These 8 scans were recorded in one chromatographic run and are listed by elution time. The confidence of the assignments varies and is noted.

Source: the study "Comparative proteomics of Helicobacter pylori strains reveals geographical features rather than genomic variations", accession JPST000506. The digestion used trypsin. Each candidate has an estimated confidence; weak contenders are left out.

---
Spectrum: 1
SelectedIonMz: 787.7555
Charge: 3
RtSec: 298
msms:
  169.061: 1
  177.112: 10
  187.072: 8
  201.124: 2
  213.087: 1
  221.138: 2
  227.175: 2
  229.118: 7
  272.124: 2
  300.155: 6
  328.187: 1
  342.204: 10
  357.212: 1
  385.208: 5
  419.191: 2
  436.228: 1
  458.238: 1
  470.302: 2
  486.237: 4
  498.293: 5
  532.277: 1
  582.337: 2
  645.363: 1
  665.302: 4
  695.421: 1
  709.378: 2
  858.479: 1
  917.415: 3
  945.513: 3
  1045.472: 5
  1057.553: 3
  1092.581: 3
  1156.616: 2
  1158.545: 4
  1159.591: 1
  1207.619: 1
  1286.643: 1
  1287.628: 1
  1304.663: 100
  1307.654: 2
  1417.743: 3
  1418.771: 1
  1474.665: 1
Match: EGLFGVDILIPDFSYLH[Carbamidomethyl]QIK
Probability correct: 70%
Assignments: 1304.66 is y10, 342.20 is internal-DIL, 187.07 is b2, 229.12 is internal-DI, 300.16 is b3, 385.21 is internal-GVDI, 486.24 is b5-H2O, 1417.74 is y11, 1092.58 is y8, 945.51 is y7, 709.38 is y11 2+, 227.18 is internal-IL, 201.12 is internal-DI-CO, 582.34 is y4, 272.12 is internal-GVD, 419.19 is internal-FGVD, 1207.62 is y9, 858.48 is y6, 695.42 is y5, 213.09 is internal-PD, 1287.63 is y10-NH3, 436.23 is internal-LH[Carbamidomethyl]Q, 1286.64 is y10-H2O, 328.19 is internal-VDI, 169.06 is b2-H2O

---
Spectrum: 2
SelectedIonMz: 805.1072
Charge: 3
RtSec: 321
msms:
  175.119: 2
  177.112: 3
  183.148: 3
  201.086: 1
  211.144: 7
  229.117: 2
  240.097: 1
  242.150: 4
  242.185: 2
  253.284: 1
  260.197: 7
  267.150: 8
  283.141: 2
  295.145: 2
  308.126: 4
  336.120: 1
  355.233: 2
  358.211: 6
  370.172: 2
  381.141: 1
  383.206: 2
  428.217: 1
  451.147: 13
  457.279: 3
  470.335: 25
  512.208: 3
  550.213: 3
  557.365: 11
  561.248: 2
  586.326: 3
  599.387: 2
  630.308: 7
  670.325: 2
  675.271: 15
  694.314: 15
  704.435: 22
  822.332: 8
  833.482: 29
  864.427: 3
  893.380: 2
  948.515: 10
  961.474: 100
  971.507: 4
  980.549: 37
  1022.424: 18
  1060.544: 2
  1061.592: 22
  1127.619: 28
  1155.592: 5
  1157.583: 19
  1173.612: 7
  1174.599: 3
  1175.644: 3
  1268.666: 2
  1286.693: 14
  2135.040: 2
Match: KIPLFVESN[Deamidated]GSIFFEFSPILK
Probability correct: 90%
Chemical formula: C118H177N23O31; Share of listed intensity explained: 40%
Assignments: 980.55 is y8, 833.48 is y7, 1127.62 is y9, 470.34 is y4, 704.44 is y6, 1286.69 is b12, 557.37 is y5, 260.20 is y2, 1173.61 is b11, 358.21 is internal-PLF, 1155.59 is b11-H2O, 457.28 is internal-PLFV, 586.33 is internal-PLFVE, 599.39 is b5, 1268.67 is b12-H2O, 242.19 is b2

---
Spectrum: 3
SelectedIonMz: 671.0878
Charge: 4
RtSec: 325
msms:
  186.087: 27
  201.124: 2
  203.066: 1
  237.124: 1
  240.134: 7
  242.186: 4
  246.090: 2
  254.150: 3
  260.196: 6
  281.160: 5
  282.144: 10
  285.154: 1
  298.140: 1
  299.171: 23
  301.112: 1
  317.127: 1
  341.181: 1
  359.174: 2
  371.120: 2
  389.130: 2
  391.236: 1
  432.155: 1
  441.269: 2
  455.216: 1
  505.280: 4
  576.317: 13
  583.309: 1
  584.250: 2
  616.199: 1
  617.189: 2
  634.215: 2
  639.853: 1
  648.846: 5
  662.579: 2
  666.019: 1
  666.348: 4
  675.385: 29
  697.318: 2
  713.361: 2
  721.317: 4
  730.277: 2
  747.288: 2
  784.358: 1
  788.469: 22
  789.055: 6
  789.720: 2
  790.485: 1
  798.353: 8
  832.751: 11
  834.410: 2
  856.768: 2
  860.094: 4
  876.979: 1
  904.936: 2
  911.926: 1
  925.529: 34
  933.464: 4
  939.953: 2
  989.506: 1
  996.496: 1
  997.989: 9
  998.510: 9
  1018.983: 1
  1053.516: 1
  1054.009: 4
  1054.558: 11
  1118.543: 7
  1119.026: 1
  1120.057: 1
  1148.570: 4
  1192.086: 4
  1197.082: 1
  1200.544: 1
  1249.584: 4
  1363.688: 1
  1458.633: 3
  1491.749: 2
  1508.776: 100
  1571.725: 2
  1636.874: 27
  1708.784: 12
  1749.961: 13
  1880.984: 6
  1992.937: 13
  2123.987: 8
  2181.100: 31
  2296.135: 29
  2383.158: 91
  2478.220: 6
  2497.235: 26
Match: none found

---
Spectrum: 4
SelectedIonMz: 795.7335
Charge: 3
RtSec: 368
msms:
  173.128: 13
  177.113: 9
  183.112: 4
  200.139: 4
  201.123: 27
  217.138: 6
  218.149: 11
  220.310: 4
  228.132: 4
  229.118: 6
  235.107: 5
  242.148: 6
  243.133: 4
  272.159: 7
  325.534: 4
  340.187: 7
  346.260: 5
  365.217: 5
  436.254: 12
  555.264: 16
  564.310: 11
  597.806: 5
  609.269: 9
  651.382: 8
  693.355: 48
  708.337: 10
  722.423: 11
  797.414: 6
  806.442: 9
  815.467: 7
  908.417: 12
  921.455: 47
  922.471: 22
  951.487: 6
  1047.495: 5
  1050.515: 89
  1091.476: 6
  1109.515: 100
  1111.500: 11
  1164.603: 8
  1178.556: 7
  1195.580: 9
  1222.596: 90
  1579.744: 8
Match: LSVGIEHEQ[Deamidated]DLLEDLEQAFAK
Probability correct: 85%
Chemical formula: C105H165N25O38; Share of listed intensity explained: 72%
Assignments: 1109.52 is b10, 1222.60 is b11, 1050.52 is y9, 693.36 is y6, 921.46 is y8, 201.12 is b2, 555.26 is b10 2+, 173.13 is a2, 436.25 is y4, 564.31 is y5, 218.15 is y2, 806.44 is y7, 1579.74 is b14, 229.12 is internal-DL, 365.22 is y3, 243.13 is internal-IE, 200.14 is y2-H2O, 183.11 is y3 2+

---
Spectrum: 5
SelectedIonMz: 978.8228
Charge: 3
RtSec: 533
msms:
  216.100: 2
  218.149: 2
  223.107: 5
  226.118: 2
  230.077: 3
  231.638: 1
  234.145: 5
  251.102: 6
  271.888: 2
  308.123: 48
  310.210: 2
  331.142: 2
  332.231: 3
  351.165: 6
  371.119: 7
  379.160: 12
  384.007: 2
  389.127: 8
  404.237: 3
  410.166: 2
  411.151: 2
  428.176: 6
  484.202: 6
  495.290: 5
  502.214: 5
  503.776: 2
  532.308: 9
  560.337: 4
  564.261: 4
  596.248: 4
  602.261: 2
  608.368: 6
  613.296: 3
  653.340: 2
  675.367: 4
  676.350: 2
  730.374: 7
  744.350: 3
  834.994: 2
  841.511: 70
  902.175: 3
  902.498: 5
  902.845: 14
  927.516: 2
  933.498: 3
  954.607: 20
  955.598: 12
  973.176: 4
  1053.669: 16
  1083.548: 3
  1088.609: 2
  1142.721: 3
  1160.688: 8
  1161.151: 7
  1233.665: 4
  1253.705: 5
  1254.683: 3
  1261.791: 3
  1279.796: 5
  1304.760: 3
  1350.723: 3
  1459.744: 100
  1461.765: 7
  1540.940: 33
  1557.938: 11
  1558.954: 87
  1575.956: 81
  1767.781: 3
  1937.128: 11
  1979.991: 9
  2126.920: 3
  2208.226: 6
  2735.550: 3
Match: DGDTILVGGFGLC[Carbamidomethyl]GIPEYAIDYIYK[Carbamidomethyl]K
Probability correct: 35%
Assignments: 1459.74 is y11, 389.13 is b4, 730.37 is y11 2+, 371.12 is b4-H2O, 484.20 is b5-H2O, 608.37 is y4, 495.29 is y3, 502.21 is b5, 1233.67 is y9, 332.23 is y2, 331.14 is internal-GLC[Carbamidomethyl]

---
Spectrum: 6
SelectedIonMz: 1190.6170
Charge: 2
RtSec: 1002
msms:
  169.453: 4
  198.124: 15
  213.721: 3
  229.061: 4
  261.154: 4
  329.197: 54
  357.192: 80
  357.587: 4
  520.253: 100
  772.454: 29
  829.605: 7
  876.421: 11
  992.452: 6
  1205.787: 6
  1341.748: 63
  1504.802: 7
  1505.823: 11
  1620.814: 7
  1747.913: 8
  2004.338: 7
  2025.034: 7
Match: [Carbamidomethyl]-IWYLQDYPLMEVGIVELNK
Probability correct: 40%
Assignments: 520.25 is b3, 357.19 is b2, 1341.75 is y12, 329.20 is a2, 772.45 is y7, 876.42 is b6, 1504.80 is y13, 261.15 is y2

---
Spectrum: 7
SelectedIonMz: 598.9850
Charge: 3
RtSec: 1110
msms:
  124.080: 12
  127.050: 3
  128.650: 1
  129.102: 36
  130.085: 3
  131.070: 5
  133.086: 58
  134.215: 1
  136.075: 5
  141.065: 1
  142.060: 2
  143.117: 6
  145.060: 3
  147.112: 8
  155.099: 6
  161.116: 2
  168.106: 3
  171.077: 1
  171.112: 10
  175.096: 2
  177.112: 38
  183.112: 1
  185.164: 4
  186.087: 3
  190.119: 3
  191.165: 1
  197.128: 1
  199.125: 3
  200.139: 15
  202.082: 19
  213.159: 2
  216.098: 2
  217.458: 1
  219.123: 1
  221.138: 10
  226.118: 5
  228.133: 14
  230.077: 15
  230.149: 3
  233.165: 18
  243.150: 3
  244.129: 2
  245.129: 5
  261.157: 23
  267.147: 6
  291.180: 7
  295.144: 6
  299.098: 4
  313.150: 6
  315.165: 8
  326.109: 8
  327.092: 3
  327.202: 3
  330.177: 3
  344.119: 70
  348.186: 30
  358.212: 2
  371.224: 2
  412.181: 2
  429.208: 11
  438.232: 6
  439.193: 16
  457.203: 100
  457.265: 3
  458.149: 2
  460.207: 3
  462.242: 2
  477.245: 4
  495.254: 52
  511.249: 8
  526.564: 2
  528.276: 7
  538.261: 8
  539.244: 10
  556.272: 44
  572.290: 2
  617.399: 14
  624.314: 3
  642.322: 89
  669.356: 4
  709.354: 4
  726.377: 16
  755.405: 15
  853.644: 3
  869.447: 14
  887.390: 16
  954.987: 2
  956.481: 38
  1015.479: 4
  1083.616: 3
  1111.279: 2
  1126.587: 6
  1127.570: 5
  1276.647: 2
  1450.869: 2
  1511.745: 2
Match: [Carbamidomethyl]-DGNLVIGLSNIFFSNK
Probability correct: 50%
Alternatives: D[Carbamidomethyl]GNLVIGLSNIFFSNK - 20%
Positional isomers that this scan does not fully resolve.
Assignments under the best match: 457.20 is b4, 642.32 is y5, 344.12 is b3, 495.25 is y4, 556.27 is b5, 956.48 is y8, 129.10 is y1-H2O, 348.19 is y3, 261.16 is y2, 202.08 is a2, 439.19 is b4-H2O, 726.38 is b7, 755.41 is y6, 230.08 is b2, 200.14 is internal-NL-CO, 228.13 is internal-NL, 869.45 is y7, 429.21 is a4, 539.24 is b5-NH3, 171.11 is internal-IG, 147.11 is y1, 538.26 is b5-H2O, 326.11 is b3-H2O, 315.17 is internal-LSN, 528.28 is a5, 313.15 is y5-NH3 2+, 295.14 is internal-FF, 143.12 is internal-IG-CO, 1126.59 is y10, 267.15 is internal-FF-CO, 669.36 is b6, 709.35 is b7-NH3, 477.25 is y4-H2O, 185.16 is internal-LV-CO, 145.06 is a1, 330.18 is y3-H2O, 130.09 is y1-NH3, 327.20 is internal-NLV, 327.09 is b3-NH3, 624.31 is y5-H2O, 213.16 is internal-LV, 244.13 is y2-NH3

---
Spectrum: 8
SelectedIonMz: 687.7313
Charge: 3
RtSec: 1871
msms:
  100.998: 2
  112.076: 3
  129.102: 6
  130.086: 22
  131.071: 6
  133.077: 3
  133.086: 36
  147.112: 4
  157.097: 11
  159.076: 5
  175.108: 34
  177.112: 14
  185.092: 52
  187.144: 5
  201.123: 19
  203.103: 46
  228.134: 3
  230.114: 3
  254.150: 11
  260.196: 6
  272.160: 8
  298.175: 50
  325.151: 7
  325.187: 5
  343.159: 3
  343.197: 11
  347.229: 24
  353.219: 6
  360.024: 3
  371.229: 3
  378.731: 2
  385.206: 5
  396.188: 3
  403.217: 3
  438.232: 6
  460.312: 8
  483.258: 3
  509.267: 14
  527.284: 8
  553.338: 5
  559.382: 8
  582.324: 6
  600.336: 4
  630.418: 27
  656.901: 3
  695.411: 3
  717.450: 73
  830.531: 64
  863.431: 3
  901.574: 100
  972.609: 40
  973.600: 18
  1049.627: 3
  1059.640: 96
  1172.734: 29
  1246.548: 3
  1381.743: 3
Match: RVNIETDM[Oxidation]LVRSVASILK via the M+1 peak
Probability correct: 45%
Assignments: 717.45 is y7, 630.42 is y6, 130.09 is y1-NH3, 460.31 is y4, 129.10 is y1-H2O, 260.20 is y2, 187.14 is y3 2+, 147.11 is y1